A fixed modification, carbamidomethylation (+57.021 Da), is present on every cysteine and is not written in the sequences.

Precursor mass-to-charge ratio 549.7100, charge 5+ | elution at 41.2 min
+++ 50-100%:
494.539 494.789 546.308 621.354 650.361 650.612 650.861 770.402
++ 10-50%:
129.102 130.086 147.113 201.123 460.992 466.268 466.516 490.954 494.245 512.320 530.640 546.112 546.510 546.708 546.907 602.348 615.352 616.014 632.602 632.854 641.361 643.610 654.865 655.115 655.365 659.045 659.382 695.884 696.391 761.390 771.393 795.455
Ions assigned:
m/z 129.102: y1-H2O
m/z 130.086: y1-NH3
m/z 147.113: y1
m/z 201.123: y2-NH3
m/z 512.320: b4
m/z 530.640: y14 3+
m/z 546.112: precursor-H2O 5+
m/z 546.308: precursor-NH3 5+
m/z 546.510: precursor-NH3 5+ 13C
m/z 546.708: precursor-NH3 5+ 13C2
m/z 546.907: precursor-NH3 5+ 13C3
m/z 602.348: y16 3+
m/z 621.354: y17 3+
m/z 641.361: b5
m/z 659.045: y18 3+
m/z 659.382: y18 3+ 13C
m/z 695.884: y12 2+
m/z 696.391: y12 2+ 13C
m/z 770.402: b6
m/z 795.455: y14 2+
Match: LRIEEELGSKAKFAGRNFRNPLAK (prob. 90%)
Mods: none | Chemical formula: C122H202N38O34 | Theoretical neutral mass: 2743.5246 Da | Share of listed intensity explained: 52% | Backbone bonds with an ion: 8 of 23 | From protein: Alpha-enolase (ENO1, P06733) | Position in protein: 411-434 | Neutral mass: 2743.514 Da

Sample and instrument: Sample from Homo sapiens. Acquired with HCD fragmentation.